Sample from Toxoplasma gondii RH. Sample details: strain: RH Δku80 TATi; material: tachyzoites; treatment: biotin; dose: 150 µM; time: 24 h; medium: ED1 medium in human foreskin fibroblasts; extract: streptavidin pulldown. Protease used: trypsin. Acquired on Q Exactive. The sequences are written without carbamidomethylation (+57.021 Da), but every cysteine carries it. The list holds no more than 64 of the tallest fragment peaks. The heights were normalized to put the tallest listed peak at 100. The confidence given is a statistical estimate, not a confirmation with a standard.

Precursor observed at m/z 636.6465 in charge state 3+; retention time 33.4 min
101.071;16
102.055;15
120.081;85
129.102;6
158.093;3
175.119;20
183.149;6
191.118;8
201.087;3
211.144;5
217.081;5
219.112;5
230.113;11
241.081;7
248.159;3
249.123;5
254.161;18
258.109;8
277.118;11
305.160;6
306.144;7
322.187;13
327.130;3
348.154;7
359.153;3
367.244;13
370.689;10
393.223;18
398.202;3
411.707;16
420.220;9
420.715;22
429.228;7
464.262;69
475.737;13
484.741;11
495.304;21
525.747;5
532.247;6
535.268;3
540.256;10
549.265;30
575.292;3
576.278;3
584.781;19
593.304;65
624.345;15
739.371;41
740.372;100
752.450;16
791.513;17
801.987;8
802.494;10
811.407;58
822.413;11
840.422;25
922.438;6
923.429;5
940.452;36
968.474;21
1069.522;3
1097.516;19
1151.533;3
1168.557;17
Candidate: RPLQEDTQEAFEAAFR (0.99)
Molecular formula: C83H126N24O28
Theoretical neutral mass: 1906.9173 Da
Precursor error: +0.2 ppm
Backbone bonds with an ion: 14 of 15
Protein match: Uncharacterized protein (TGRH88_050710, A0A7J6JX58)
Position in protein: 3584-3599
Precursor neutral mass: 1906.918 Da
Residues the ladder does not order: R1-P2
Peak identities: 101.071 -> imm(Q); 102.055 -> imm(E); 120.081 -> imm(F); 158.093 -> y1-NH3; 175.119 -> y1; 183.149 -> internal-PL-CO; 191.118 -> internal-AF-CO; 201.087 -> internal-EA; 211.144 -> internal-PL; 217.081 -> internal-DT; 219.112 -> internal-AF; 230.113 -> internal-TQ; 248.159 -> b4++; 249.123 -> internal-FE-CO; 254.161 -> b2; 258.109 -> internal-QE; 277.118 -> internal-FE; 305.160 -> y2-NH3; 322.187 -> y2; 348.154 -> internal-EAF; 359.153 -> internal-TQE; 367.244 -> b3; 370.689 -> y6++; 393.223 -> y3; 411.707 -> b7-H2O++; 420.715 -> b7++; 464.262 -> y4; 475.737 -> b8-H2O++; 484.741 -> b8++; 495.304 -> b4; 525.747 -> y9-H2O++; 540.256 -> b9-H2O++; 549.265 -> b9++; 575.292 -> y5-H2O; 576.278 -> y5-NH3; 584.781 -> b10++; 593.304 -> y5; 624.345 -> b5; 739.371 -> b6; 740.372 -> y6; 811.407 -> y7; 822.413 -> b7-H2O; 840.422 -> b7; 922.438 -> y8-H2O; 923.429 -> y8-NH3; 940.452 -> y8; 968.474 -> b8; 1069.522 -> a9; 1097.516 -> b9; 1151.533 -> b10-NH3; 1168.557 -> b10